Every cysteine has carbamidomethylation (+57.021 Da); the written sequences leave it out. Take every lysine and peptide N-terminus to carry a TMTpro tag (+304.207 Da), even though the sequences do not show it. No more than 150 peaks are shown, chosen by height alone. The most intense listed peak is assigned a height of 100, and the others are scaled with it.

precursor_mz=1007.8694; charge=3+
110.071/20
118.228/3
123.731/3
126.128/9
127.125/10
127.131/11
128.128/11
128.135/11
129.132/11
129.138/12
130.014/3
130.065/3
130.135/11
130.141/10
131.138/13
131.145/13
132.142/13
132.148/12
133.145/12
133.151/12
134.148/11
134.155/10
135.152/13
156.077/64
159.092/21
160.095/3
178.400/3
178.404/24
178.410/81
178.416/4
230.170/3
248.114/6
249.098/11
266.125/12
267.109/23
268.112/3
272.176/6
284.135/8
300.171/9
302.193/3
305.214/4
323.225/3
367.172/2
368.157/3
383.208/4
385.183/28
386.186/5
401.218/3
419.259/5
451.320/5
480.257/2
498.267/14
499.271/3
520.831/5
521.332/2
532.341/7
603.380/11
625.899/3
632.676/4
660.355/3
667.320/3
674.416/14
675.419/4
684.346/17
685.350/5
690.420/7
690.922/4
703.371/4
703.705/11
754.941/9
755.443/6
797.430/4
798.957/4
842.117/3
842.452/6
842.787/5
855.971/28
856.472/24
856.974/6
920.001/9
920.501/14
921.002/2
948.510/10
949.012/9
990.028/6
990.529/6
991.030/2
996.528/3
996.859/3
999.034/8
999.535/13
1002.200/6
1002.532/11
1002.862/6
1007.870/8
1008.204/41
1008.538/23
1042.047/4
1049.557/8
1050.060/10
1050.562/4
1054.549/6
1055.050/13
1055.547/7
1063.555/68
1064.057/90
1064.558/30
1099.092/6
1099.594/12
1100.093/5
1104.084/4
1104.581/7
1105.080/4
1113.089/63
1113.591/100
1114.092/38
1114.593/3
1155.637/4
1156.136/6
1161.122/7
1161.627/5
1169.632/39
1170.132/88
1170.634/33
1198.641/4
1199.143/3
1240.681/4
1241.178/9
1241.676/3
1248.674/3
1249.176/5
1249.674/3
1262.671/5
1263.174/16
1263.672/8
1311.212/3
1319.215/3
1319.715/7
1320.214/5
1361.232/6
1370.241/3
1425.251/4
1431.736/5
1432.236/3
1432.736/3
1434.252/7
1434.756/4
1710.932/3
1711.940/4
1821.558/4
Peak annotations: 156.077 (y(1)); 284.135 (y(2)); 385.183 (y(3)); 498.267 (y(4)); 684.346 (y(5)); 797.430 (y(6)); 419.259 (b(1)); 532.341 (b(2)); 603.380 (b(3)); 674.416 (b(4)); 520.831 (b(7) 2+); 625.899 (b(9) 2+); 690.420 (b(10) 2+); 754.941 (b(11) 2+); 1710.932 (b(13)); 855.971 (b(13) 2+); 920.001 (b(14) 2+); 948.510 (b(15) 2+); 999.034 (b(16) 2+); 1063.555 (b(17) 2+); 1113.089 (b(18) 2+); 1169.632 (b(19) 2+); 1262.671 (b(20) 2+); 1319.215 (b(21) 2+); 266.125 (y(2)-H2O); 267.109 (y(2)-NH3); 367.172 (y(3)-H2O); 368.157 (y(3)-NH3); 480.257 (y(4)-H2O); 667.320 (y(5)-NH3); 990.028 (b(16)-H2O 2+); 1054.549 (b(17)-H2O 2+); 1055.050 (b(17)-NH3 2+); 1104.084 (b(18)-H2O 2+); 1104.581 (b(18)-NH3 2+); 1161.122 (b(19)-NH3 2+); 1361.232 (b(22)-NH3 2+); 1425.251 (b(23)-NH3 2+); 1002.200 (precursor-NH3 3+); 1007.870 (precursor 3+); 272.176 (int IW-CO); 300.171 (int IW); 383.208 (int WLT-H2O); 401.218 (int WLT); 110.071 (imm. H); 159.092 (imm. W); 305.214 (intact tag); 126.128 (reporter ion); 127.125 (reporter ion); 127.131 (reporter ion); 128.128 (reporter ion); 128.135 (reporter ion); 129.132 (reporter ion); 129.138 (reporter ion); 130.135 (reporter ion); 130.141 (reporter ion); 131.138 (reporter ion); 131.145 (reporter ion); 132.142 (reporter ion); 132.148 (reporter ion); 133.145 (reporter ion); 133.151 (reporter ion); 134.148 (reporter ion); 134.155 (reporter ion); 135.152 (reporter ion); 160.095 (imm. W M+1); 268.112 (y(2)-NH3 M+1); 386.186 (y(3) M+1); 499.271 (y(4) M+1); 521.332 (b(7) 2+ M+1); 675.419 (b(4) M+1); 685.350 (y(5) M+1); 690.922 (b(10) 2+ M+1); 755.443 (b(11) 2+ M+1); 856.472 (b(13) 2+ M+1); 856.974 (b(13) 2+ M+2); 920.501 (b(14) 2+ M+1); 921.002 (b(14) 2+ M+2); 949.012 (b(15) 2+ M+1); 990.529 (b(16)-H2O 2+ M+1); 991.030 (b(16)-H2O 2+ M+2); 999.535 (b(16) 2+ M+1); 1002.532 (precursor-NH3 3+ M+1); 1002.862 (precursor-NH3 3+ M+2); 1055.547 (b(17)-NH3 2+ M+1); 1064.057 (b(17) 2+ M+1); 1064.558 (b(17) 2+ M+2); 1105.080 (b(18)-NH3 2+ M+1); 1113.591 (b(18) 2+ M+1); 1114.092 (b(18) 2+ M+2); 1114.593 (b(18) 2+ M+3); 1161.627 (b(19)-NH3 2+ M+1); 1170.132 (b(19) 2+ M+1); 1170.634 (b(19) 2+ M+2); 1263.174 (b(20) 2+ M+1); 1263.672 (b(20) 2+ M+2); 1319.715 (b(21) 2+ M+1); 1320.214 (b(21) 2+ M+2); 1711.940 (b(13) M+1)
Potential peptides:
- NLAAPIRPIEESDQGTEVIWLTQH	99%
Modified residues: only the fixed ones | Formula: C128[13C]7H214N34[15N]2O42 | Matched intensity: 78% | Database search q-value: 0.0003 | Organism: Homo sapiens | Precursor neutral mass: 3020.586 Da | Termini: one end was not made by the enzyme

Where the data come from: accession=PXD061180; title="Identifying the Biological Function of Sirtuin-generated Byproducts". In terms of species, the sample is from Homo sapiens. The sample: strain: HCT116; material: cell lysate; extract: soluble fraction after 48-58 °C heat gradient; multiplexed treatments: water control, O-acetyl-ADP-ribose, ADP-ribose, nicotinamide, NAD, AMP (1 mM each). Cleavage enzyme: trypsin. The mass spectrometer used was Orbitrap Fusion Lumos, with HCD as the fragmentation method.